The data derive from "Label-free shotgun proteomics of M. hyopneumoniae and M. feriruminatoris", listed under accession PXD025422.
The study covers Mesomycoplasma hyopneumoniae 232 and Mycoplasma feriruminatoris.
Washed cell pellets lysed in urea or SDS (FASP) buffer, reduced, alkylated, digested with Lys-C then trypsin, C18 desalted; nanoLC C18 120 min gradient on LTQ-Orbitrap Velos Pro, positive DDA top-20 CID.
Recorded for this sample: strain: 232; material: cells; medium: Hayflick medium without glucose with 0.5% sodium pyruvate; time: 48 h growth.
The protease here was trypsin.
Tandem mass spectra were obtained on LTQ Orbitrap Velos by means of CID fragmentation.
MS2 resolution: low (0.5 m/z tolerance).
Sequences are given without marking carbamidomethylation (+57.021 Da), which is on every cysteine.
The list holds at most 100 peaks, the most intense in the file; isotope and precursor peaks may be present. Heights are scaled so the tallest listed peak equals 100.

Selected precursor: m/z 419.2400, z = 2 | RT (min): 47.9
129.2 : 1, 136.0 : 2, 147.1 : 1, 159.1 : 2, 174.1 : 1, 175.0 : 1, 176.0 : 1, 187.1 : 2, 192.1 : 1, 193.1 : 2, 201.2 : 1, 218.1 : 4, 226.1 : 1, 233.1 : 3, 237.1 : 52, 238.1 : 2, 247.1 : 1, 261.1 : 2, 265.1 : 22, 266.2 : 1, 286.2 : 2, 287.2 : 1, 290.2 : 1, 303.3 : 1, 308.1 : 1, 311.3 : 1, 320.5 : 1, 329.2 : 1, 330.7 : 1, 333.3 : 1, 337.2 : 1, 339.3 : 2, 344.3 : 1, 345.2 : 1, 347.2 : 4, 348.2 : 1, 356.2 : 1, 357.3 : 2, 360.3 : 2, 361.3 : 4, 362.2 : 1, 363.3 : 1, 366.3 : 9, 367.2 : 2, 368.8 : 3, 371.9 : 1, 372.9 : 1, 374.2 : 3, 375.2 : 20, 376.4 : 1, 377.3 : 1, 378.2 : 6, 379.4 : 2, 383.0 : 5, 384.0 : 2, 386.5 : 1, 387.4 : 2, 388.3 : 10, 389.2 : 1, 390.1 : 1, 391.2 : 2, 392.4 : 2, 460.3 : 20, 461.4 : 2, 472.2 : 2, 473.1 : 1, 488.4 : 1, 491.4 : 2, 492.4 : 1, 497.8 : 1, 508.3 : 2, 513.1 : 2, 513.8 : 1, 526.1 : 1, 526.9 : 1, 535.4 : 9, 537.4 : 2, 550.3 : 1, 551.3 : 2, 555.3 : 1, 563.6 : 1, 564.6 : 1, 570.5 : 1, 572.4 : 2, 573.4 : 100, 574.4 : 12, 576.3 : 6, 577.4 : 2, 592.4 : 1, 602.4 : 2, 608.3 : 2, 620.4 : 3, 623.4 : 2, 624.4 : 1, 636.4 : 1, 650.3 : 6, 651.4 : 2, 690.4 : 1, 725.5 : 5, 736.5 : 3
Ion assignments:
218.1  y2
347.2  y3
460.3  y4
573.4  y5
736.5  y6
368.8  y6 2+
265.1  b2
378.2  b3
491.4  b4
620.4  b5
237.1  a2
379.4  b3 isotope
461.4  y4 isotope
574.4  y5 isotope
Best candidate: TYLLEAK (prob. 99%)
Modified residues: none
Formula: C39H64N8O12
Mass error: +1.3 ppm
Cleavages seen: 5 of 6
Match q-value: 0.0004
Taxon: Mesomycoplasma hyopneumoniae
Residues the ladder does not order: A6-K7